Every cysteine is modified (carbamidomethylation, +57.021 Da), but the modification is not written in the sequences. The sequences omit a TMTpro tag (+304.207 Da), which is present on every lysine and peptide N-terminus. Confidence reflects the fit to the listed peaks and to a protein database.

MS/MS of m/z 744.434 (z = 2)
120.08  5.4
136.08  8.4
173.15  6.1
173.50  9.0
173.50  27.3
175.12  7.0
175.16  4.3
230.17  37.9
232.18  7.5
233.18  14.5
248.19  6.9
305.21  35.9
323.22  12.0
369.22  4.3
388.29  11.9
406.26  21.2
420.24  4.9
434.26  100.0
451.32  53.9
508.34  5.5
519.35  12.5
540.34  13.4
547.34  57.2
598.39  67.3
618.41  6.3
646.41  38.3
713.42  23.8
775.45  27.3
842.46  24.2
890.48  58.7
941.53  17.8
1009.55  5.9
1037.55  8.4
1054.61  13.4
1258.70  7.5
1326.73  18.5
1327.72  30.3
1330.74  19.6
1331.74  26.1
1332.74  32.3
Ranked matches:
1. EIVEDFK: very high
Share of listed intensity explained: 65%; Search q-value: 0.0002; Observed mass: 1486.853 Da; Residues whose order the peaks leave open: none
Peaks accounted for: 120.08 = imm. F, 305.21 = intact tag, 406.26 = a1+, 434.26 = b1+, 451.32 = y1+, 519.35 = a2+, 547.34 = b2+, 598.39 = y2+, 618.41 = a3+, 646.41 = b3+, 713.42 = y3+, 775.45 = b4+, 842.46 = y4+, 890.48 = b5+, 941.53 = y5+, 1009.55 = a6+, 1037.55 = b6+, 1054.61 = y6+

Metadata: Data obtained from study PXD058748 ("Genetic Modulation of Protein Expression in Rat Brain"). Taxonomy: Rattus norvegicus. Digestion was done with trypsin. MS/MS on Orbitrap Fusion, fragmentation by HCD.